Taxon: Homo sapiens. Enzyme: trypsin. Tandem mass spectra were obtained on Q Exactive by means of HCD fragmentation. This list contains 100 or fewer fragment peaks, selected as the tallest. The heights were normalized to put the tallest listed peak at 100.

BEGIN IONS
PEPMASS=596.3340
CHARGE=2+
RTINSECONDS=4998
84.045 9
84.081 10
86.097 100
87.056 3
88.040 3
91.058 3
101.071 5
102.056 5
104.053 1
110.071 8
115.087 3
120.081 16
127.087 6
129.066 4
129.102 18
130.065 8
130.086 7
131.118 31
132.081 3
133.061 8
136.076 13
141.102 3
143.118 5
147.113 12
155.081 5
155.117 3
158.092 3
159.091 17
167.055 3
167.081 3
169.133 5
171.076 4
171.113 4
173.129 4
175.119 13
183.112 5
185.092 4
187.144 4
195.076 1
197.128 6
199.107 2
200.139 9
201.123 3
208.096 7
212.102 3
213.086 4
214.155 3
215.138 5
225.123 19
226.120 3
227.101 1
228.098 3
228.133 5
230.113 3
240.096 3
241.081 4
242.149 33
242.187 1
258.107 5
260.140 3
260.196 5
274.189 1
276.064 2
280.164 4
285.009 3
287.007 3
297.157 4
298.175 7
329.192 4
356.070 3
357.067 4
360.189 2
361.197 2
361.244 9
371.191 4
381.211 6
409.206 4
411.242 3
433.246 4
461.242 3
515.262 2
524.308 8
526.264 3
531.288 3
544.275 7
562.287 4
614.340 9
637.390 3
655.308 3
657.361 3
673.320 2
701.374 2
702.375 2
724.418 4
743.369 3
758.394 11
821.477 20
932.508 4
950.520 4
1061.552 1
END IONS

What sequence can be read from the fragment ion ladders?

The precursor m/z of 596.3340 at charge 2+ translates to a neutral mass of 1190.653 Da.

y ladder as read from the C-terminus, with water plus a proton (19.018) as the base:
y1 147.113: +128.095 = K
y2 260.196: +113.083 = L/I
y3 361.244: +101.048 = T
y4 524.308: +163.064 = Y
y5 637.390: +113.082 = L/I
y6 724.418: +87.028 = S
y7 821.477: +97.059 = P
y8 950.520: +129.043 = E
Taking the last y ion from MH+ leaves 241.14 = a gap that fits L/I + Q (order open)

The b-ion series, read from the N-terminus, with a start of 1.007 (one proton):
b2 242.149: +241.142 = a gap that fits L/I + Q (order open)
b3 371.191: +129.042 = E

Putting the steps together: [241.142 Da]EPSLYTLK. This is not a full sequence. L stands for leucine or isoleucine, which have the same mass.

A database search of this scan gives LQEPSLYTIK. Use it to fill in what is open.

LQ weighs 241.143, for the gap of 241.142.
Calculated mass 1190.655 Da; observed 1190.653 Da.

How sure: very high
Annotation: 84.045 Imm-E-H2O, 84.081 Imm-K-NH3, 86.097 Imm-L/I, 101.071 Imm-Q, 102.056 Imm-E, 129.102 y1-H2O, 130.086 y1-NH3, 136.076 Imm-Y, 147.113 y1, 214.155 a2, 225.123 b2-NH3, 242.149 b2, 242.187 y2-H2O, 260.196 y2, 280.164 int PSL-H2O, 298.175 int PSL, 361.244 y3, 371.191 b3, 411.242 y7^2, 461.242 int PSLY, 524.308 y4, 562.287 int PSLYT, 637.390 y5, 724.418 y6, 821.477 y7, 932.508 y8-H2O, 950.520 y8, 1061.552 y9-NH3